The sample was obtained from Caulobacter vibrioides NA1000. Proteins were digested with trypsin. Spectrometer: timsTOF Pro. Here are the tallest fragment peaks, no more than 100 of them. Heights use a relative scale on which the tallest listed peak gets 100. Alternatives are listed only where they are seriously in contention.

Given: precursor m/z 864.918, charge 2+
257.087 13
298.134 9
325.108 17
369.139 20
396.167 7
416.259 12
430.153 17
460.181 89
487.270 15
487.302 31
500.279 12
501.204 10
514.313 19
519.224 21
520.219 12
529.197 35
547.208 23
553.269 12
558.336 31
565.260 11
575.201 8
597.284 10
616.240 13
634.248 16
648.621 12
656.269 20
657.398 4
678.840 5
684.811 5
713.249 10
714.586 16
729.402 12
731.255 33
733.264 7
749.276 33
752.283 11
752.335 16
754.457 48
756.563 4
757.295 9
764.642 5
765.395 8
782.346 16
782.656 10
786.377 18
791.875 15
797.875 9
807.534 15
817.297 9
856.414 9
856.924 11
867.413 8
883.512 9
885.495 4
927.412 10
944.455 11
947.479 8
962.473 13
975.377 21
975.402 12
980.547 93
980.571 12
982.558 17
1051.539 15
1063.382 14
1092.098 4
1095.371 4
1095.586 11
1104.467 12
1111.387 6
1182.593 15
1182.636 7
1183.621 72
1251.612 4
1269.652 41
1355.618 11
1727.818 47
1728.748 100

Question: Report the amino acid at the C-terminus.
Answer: Arginine, written R.

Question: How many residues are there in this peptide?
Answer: Peptide length = 17 residues.

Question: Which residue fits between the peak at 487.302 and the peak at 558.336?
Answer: A residue mass of 71.037, that of alanine (A), matches the observed gap of 71.034.

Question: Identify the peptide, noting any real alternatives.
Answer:
* ASDWSSDPEPVAAAVAR (almost certain)

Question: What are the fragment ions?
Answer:
- 416.259: y4
- 460.181: b4
- 487.302: y5
- 519.224: a5
- 529.197: b5-H2O
- 547.208: b5
- 558.336: y6
- 616.240: b6-H2O
- 634.248: b6
- 657.398: y7
- 731.255: b7-H2O
- 749.276: b7
- 754.457: y8
- 856.414: parent-NH3²⁺
- 883.512: y9
- 975.377: b9
- 980.547: y10
- 1095.586: y11
- 1182.593: y12
- 1251.612: y13-H2O
- 1269.652: y13

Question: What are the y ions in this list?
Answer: y4, y5, y6, y7, y8, y9, y10, y11, y12 and y13.

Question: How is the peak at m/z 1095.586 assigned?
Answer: The ion y11 accounts for m/z 1095.586: the last 11 residues (DPEPVAAAVAR), charge 1+.

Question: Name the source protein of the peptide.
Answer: Nicotinate-nucleotide--dimethylbenzimidazole phosphoribosyltransferase (CCNA_01367, A0A0H3C745), residues 166 to 182.